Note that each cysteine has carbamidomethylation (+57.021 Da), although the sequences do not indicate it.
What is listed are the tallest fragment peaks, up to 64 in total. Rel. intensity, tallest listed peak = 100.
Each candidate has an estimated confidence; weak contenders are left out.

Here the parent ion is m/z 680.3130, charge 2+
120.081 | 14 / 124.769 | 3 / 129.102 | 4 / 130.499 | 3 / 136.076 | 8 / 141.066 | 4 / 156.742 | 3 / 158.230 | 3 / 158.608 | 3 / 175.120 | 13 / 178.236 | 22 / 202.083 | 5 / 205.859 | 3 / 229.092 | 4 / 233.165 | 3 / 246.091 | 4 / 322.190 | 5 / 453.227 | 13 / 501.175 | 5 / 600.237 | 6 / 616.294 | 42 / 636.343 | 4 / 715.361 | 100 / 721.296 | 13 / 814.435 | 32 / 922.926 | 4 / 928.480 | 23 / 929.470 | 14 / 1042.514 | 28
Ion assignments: imm(F) at 120.08; imm(Y) at 136.08; y1 at 175.12; internal NN at 229.09; internal MN at 246.09; y2 at 322.19; y3 at 453.23; y4 at 616.29; y5 at 715.36; y6 at 814.44; y7 at 928.48; y8 at 1042.51
Putative peptide: ADMNNVVYMFR
Certainty: 99%
Other candidates: -
Modified residues: none | Elemental formula: C59H90N16O17S2 | Calculated mass: 1358.6111 Da | Mass error: +0.2 ppm | Backbone bonds with an ion: 8 of 10 | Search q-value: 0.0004 | Specificity: one end was not made by the enzyme

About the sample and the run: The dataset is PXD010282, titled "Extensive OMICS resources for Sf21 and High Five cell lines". Species in the dataset: Spodoptera frugiperda and Trichoplusia ni. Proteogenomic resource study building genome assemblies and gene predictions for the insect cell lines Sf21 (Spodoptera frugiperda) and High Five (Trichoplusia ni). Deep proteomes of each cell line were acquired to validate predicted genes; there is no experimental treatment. Experimental condition: strain: High Five; material: cells; extract: tryptic peptides, high pH reversed-phase prefractionated; method: MaxQuant Andromeda peak list, HCD FTMS. The proteins had been digested by trypsin. Fragments with a clear isotope pattern were recalculated as singly charged ions.